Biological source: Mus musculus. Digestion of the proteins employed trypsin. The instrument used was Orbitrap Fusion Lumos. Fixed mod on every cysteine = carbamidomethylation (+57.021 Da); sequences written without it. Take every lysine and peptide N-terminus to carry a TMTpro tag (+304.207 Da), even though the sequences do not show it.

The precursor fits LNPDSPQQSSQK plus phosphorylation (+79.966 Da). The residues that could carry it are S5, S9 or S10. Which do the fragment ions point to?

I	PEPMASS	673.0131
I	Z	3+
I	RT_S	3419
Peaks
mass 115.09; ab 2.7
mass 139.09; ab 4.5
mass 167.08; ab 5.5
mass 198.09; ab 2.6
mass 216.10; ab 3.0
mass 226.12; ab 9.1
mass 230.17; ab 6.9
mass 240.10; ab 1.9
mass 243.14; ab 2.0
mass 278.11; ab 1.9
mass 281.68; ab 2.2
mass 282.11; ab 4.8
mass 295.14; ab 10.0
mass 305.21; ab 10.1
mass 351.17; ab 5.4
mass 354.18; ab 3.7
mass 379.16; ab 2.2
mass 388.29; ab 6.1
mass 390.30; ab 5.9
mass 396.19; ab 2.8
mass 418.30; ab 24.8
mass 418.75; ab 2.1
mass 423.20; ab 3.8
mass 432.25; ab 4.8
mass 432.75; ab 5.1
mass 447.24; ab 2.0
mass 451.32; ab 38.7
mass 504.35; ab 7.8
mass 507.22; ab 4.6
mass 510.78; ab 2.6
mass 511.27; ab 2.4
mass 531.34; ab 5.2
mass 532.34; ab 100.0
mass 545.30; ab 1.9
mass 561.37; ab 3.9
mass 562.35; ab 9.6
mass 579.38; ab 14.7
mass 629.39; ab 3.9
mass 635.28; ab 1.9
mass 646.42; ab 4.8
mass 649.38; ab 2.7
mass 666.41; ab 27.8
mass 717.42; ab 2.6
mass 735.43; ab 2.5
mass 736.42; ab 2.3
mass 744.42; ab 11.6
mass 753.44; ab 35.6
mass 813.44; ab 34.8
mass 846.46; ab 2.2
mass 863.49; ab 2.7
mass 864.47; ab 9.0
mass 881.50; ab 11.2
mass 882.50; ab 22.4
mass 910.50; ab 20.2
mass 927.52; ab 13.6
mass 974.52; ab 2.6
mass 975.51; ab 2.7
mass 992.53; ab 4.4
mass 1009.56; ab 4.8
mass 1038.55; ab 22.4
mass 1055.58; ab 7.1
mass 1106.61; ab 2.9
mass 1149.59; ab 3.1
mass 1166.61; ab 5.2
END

Ion(s) y4 at 753.44, y5 at 881.50 and y6 at 1009.56: match for S5, no match for S9. A modification at S5 accounts for y3 at 666.41, y4 at 753.44 and y5 at 881.50, whereas one at S10 does not. The residue carrying it is S5: LNPDS(+79.97)PQQSSQK.

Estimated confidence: 99%
Fragment ions: 451.32 y1 | 579.38 y2 | 666.41 y3 | 753.44 y4 | 881.50 y5 | 1009.56 y6 | 1106.61 y7 | 418.30 b1 | 532.34 b2 | 629.39 b3 | 744.42 b4 | 561.37 y2-H2O | 562.35 y2-NH3 | 281.68 y2-NH3 2+ | 649.38 y3-NH3 | 735.43 y4-H2O | 736.42 y4-NH3 | 863.49 y5-H2O | 864.47 y5-NH3 | 432.25 y5-H2O 2+ | 992.53 y6-NH3 | 545.30 y7-NH3 2+ | 813.44 b5-H3PO4 | 910.50 b6-H3PO4 | 1038.55 b7-H3PO4 | 1166.61 b8-H3PO4 | 390.30 a1 | 504.35 a2 | 198.09 QS-H2O internal | 216.10 QS internal | 226.12 PQ internal | 354.18 PQQ internal | 305.21 cleaved tag | 432.75 y5-H2O 2+ iso1